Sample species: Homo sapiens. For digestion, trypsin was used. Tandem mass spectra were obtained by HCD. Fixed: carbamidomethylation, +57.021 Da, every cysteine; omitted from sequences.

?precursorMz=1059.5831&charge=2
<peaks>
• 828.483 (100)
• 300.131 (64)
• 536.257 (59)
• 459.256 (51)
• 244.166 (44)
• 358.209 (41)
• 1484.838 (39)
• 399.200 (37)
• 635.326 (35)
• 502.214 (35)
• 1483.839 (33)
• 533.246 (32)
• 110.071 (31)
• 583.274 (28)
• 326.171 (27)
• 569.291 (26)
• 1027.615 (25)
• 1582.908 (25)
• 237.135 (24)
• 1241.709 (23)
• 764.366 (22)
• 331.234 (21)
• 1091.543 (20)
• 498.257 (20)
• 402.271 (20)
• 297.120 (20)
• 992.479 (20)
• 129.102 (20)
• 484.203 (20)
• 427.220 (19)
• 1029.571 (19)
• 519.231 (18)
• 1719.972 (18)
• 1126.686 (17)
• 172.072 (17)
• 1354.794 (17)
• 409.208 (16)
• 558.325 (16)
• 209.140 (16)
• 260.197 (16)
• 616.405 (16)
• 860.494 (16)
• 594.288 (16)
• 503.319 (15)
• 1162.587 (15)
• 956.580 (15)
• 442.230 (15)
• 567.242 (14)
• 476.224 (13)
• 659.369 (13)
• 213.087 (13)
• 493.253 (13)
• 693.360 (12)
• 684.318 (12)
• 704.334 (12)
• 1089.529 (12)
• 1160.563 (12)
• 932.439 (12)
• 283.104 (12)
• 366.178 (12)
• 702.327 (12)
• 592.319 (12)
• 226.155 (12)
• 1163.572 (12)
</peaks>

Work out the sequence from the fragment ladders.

The precursor ion at m/z 1059.5831 carries charge 2+, so its neutral mass is 2117.152 Da.

y-ion series, C-terminus onward, starting at 19.018 (water plus a proton):
y2 260.197: +241.179 = a gap, perhaps K + L/I
y3 331.234: +71.037 = A
y4 402.271: +71.037 = A
y5 503.319: +101.048 = T
y6 616.405: +113.086 = L/I
y8 828.483: +212.078 = a gap, perhaps D + P
y9 956.580: +128.097 = K
y10 1027.615: +71.035 = A
y11 1126.686: +99.071 = V
y12 1241.709: +115.023 = D
y13 1354.794: +113.085 = L/I
y14 1483.839: +129.045 = E
y15 1582.908: +99.069 = V
y16 1719.972: +137.064 = H
Intact peptide (MH+) less the final y ion: 398.19 = an unresolved gap

From a start of one proton (1.007), the b ions read from the N-terminal end:
b ion 172.072: +171.065 = a gap, perhaps G + N
b ion 300.131: +128.059 = Q
b ion 399.200: +99.069 = V
b ion 536.257: +137.057 = H
b ion 635.326: +99.069 = V
b ion 764.366: +129.040 = E
b ion 992.479: +228.113 = a gap, perhaps D + L/I, or E + V, or M + P
b ion 1091.543: +99.064 = V
b ion 1162.587: +71.044 = A

These steps get as far as (171.065 Da)QVHVELDVAK(212.078 Da)LTAA(241.179 Da), leaving the gaps open. Read L as L or I.

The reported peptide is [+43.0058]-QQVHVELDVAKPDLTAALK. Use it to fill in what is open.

171.065: [+43.0058]-Q, 171.064 by calculation
212.078: PD, 212.080 by calculation
241.179: LK, 241.179 by calculation
The whole peptide comes to 2117.148 Da, against 2117.152 measured.

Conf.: very high
Marked peaks: 110.071 is immonium H | 129.102 is y1-H2O | 172.072 is b1 | 209.140 is int. VH-CO | 213.087 is int. PD | 226.155 is int. KP | 237.135 is int. VH | 260.197 is y2 | 283.104 is b2-NH3 | 300.131 is b2 | 326.171 is int. PDL | 331.234 is y3 | 366.178 is int. HVE | 399.200 is b3 | 402.271 is y4 | 427.220 is int. PDLT | 498.257 is int. PDLTA | 503.319 is y5 | 519.231 is b4-NH3 | 536.257 is b4 | 569.291 is int. PDLTAA | 616.405 is y6 | 635.326 is b5 | 764.366 is b6 | 828.483 is y8 | 860.494 is y16^2+ | 956.580 is y9 | 992.479 is b8 | 1027.615 is y10 | 1091.543 is b9 | 1126.686 is y11 | 1162.587 is b10 | 1241.709 is y12 | 1354.794 is y13 | 1483.839 is y14 | 1484.838 is y14 13C | 1582.908 is y15 | 1719.972 is y16